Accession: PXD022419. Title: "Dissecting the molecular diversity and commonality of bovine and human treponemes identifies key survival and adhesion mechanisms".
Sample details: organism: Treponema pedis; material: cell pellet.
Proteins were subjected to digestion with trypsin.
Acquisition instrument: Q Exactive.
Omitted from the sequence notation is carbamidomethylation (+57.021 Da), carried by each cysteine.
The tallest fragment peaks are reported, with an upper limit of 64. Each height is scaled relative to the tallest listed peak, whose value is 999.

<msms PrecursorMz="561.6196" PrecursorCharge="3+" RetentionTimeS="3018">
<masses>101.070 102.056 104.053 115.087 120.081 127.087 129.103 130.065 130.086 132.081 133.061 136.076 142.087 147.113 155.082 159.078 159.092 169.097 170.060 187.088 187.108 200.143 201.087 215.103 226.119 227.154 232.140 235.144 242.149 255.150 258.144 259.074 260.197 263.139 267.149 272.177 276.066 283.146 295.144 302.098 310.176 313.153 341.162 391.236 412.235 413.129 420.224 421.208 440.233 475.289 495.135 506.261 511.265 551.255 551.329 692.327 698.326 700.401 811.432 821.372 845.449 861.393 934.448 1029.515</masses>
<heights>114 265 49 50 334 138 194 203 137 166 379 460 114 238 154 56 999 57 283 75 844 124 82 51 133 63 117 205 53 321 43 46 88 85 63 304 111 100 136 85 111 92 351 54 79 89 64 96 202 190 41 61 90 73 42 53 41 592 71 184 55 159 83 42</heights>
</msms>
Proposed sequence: DVPGWVAEEPQSLQK
Certainty: fairly confident
Modifications: none | Chemical formula: C75H115N19O25 | Calculated mass: 1681.8312 Da | From protein: Lipoprotein (TPE_2711, S6A292) | Residues: 52-66 | Precursor neutral mass: 1681.837 Da | Order not fixed by the main ion series: D1-V2, P3-V6, A7-E9, P10-Q11, S12-Q14
Peak assignments: {"y1": 147.113, "y4": 475.289, "y6": 700.401, "y9": 1029.515, "b2": 215.103, "y1-H2O": 129.103, "y1-NH3": 130.086, "y2-NH3": 258.144, "y7-H2O": 811.432, "y9-H2O^2+": 506.261, "a2": 187.108, "PQS internal": 313.153, "PGW internal": 341.162, "VPGW internal": 440.233, "PGWVA internal": 511.265, "Imm-Q": 101.070, "Imm-E": 102.056, "Imm-W": 159.092}